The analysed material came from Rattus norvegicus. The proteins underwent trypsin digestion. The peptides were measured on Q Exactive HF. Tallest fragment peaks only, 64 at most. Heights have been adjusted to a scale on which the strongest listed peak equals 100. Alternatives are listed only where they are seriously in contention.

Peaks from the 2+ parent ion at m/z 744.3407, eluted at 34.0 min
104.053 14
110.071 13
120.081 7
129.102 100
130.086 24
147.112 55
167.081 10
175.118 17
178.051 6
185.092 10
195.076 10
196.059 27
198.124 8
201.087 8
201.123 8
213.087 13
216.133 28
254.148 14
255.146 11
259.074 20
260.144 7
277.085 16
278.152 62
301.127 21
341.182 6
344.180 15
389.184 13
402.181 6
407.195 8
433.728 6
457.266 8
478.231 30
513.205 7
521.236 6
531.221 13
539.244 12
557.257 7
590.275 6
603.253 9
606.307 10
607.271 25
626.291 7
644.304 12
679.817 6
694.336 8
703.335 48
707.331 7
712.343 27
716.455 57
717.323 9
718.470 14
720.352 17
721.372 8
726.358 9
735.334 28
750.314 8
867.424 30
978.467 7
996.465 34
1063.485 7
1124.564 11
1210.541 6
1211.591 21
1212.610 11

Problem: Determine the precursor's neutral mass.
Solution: 1486.667 Da, obtained as 2 × (m/z − 1.00728).

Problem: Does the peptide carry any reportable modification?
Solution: Yes. Modification list: oxidation on M2.

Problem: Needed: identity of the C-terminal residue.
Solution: The residue is lysine (K).

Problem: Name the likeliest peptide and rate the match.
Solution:
1) EM(ox)SKEFIEAEMK | 0.99

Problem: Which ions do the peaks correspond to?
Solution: 129.102 -> y1-H2O+ | 278.152 -> y2+ | 147.112 -> y1+ | 703.335 -> y6-NH3+ | 996.465 -> y8+ | 478.231 -> y4+ | 867.424 -> y7+ | 735.334 -> p-H2O++ | 216.133 -> int. SK | 712.343 -> p-CH4SO++ | 607.271 -> y5+ | 130.086 -> y1-NH3+ | 1211.591 -> y10+ | 259.074 -> b2-H2O+ | 720.352 -> y6+ | 277.085 -> b2+ | 104.053 -> immonium M | 213.087 -> b2-CH4SO+ | 389.184 -> y3-H2O+ | 1124.564 -> y9+ | 750.314 -> b6-H2O+ | 201.087 -> int. EA | 198.124 -> int. SK-H2O | 407.195 -> y3+ | 120.081 -> immonium F | 557.257 -> b5-CH4SO+ | 260.144 -> y2-H2O+ | 679.817 -> y11++

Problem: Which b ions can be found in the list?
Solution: b2.

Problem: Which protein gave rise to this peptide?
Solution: proton-translocating NAD(P)(+) transhydrogenase (Nnt, A0A8I6A0P0), residues 346 to 357.

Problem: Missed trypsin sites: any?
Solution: The sequence shows 1: after K4.

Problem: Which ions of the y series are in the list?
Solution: y1, y2, y3, y4, y5, y6, y7, y8, y9, y10 and y11.